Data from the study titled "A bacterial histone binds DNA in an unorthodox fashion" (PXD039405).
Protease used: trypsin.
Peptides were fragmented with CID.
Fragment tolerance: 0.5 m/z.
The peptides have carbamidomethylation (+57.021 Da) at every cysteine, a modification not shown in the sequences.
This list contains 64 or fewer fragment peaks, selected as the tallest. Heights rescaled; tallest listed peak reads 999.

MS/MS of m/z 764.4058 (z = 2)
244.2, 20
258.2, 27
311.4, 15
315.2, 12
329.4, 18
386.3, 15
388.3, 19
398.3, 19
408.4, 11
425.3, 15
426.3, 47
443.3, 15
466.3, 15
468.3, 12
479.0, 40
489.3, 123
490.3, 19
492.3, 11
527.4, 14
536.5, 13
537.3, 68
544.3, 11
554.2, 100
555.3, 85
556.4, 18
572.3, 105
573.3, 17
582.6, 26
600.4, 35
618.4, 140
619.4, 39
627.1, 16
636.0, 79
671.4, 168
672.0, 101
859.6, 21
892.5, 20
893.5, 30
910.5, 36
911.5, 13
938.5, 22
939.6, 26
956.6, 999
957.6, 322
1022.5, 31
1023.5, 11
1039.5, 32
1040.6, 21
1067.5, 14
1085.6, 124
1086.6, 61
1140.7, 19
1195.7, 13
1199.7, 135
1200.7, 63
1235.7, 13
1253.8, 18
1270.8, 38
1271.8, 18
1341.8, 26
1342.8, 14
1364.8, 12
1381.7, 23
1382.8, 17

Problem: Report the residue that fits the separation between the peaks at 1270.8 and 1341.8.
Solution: A difference of 71.0 is observed; it matches alanine (A), residue mass 71.0.

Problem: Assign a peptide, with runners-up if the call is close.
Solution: SVAANEPQIETLQK
P(correct): 99%

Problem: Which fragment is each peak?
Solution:
956.6 → y8
957.6 → y8 iso1
671.4 → y12++
618.4 → y5
1199.7 → y10
1085.6 → y9
489.3 → y4
572.3 → b6
554.2 → b6-H2O
636.0 → y11++
1200.7 → y10 iso1
1086.6 → y9 iso1
426.3 → b5-NH3
479.0 → y8++
619.4 → y5 iso1
1270.8 → y11
910.5 → b9
1039.5 → b10
1022.5 → b10-NH3
893.5 → b9-NH3
1341.8 → y12
939.6 → y8-NH3
1381.7 → b13
938.5 → y8-H2O
859.6 → y7
1040.6 → b10 iso1
892.5 → b9-H2O
388.3 → y3
490.3 → y4 iso1
1271.8 → y11 iso1
573.3 → b6 iso1
1382.8 → b13 iso1
1342.8 → y12 iso1
911.5 → b9 iso1
1023.5 → b10-NH3 iso1

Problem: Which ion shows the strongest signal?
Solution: Assignment for m/z 956.6: y8, i.e. the last 8 residues (PQIETLQK), charge 1+.